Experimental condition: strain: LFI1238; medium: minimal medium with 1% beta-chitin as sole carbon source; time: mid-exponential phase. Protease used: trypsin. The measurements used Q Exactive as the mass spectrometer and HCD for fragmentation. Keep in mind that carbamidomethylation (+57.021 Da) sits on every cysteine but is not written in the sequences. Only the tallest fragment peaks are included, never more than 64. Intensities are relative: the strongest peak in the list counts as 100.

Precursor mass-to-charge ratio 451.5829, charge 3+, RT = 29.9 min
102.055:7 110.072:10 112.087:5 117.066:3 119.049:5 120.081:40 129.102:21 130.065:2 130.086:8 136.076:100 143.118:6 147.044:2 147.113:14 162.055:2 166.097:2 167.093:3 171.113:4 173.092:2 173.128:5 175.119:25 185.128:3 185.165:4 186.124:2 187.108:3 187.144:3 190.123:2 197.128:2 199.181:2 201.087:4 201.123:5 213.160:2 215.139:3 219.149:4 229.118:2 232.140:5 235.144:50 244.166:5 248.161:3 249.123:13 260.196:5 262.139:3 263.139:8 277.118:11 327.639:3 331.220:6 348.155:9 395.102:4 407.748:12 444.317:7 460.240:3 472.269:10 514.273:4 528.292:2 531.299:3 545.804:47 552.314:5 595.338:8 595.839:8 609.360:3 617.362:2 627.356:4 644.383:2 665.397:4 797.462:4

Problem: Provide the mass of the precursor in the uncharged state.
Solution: 1351.727 Da, the result of (m/z minus 1.00728) times 3.

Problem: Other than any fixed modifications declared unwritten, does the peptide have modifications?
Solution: No, none.

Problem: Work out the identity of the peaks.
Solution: 175.12 y1 +R, 331.22 y2 +R, 531.30 y4 +AE, 644.38 y5 +L, 407.75 y7++ +AV, 472.27 y8++ +E, 545.80 y9++ +F, 595.34 y10++ +V, 263.14 b2 +YV, 514.27 y4-NH3, 627.36 y5-NH3, 797.46 y7-NH3, 235.14 a2, 143.12 AV-CO internal, 171.11 AV internal, 173.09 EA-CO internal, 185.13 LA internal, 185.17 VL-CO internal, 201.09 EA internal, 213.16 VL internal, 249.12 FE-CO internal, 277.12 FE internal, 348.16 FEA internal, 102.06 immonium E, 112.09 immonium R-NH3, 120.08 immonium F, 136.08 immonium Y, 595.84 y10++ isotope

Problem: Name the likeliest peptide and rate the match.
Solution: YVFEAVLAERR
Posterior probability: 99%